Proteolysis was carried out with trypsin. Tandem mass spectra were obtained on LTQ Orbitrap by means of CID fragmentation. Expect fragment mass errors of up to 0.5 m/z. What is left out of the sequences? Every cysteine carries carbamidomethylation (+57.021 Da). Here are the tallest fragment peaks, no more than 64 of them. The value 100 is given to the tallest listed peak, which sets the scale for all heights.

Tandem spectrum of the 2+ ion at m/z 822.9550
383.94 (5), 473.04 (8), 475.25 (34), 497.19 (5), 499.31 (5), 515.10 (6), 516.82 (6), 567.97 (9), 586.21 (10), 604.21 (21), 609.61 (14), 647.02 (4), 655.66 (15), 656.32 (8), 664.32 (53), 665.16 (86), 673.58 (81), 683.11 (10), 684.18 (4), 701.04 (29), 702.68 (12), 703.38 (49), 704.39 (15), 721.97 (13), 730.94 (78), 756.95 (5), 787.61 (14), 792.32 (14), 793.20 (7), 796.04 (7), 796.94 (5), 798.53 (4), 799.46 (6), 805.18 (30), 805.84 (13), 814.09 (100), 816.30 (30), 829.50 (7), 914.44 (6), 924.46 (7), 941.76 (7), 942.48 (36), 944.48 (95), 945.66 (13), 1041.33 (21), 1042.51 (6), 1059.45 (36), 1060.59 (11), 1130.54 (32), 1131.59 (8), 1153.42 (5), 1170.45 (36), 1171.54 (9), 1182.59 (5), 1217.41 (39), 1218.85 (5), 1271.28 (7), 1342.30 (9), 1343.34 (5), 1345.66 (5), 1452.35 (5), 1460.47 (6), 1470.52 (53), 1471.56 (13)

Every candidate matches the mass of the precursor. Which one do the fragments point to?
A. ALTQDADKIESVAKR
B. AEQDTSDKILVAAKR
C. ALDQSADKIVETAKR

Choice C (ALDQSADKIVETAKR).

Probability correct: 99%
Marked peaks: y4 at 475.25; b5-H2O at 497.19; b5 at 515.10; b6-H2O at 567.97; b6 at 586.21; y5 at 604.21; y11(2+) at 609.61; y12(2+) at 673.58; b7-H2O at 683.11; b7 at 701.04; y6 at 703.38; y6+i at 704.39; y13-H2O(2+) at 721.97; y13(2+) at 730.94; y14(2+) at 787.61; y7-H2O at 798.53; y7-NH3 at 799.46; prec-H2O(2+) at 814.09; y7 at 816.30; b8 at 829.50; a9 at 914.44; b9-H2O at 924.46; b9 at 942.48; y8 at 944.48; y8+i at 945.66; b10 at 1041.33; y9 at 1059.45; y9+i at 1060.59; y10 at 1130.54; y10+i at 1131.59; b11-NH3 at 1153.42; b11 at 1170.45; b11+i at 1171.54; y11 at 1217.41; b13 at 1342.30; b13+i at 1343.34; y12 at 1345.66; y13 at 1460.47; b14 at 1470.52; b14+i at 1471.56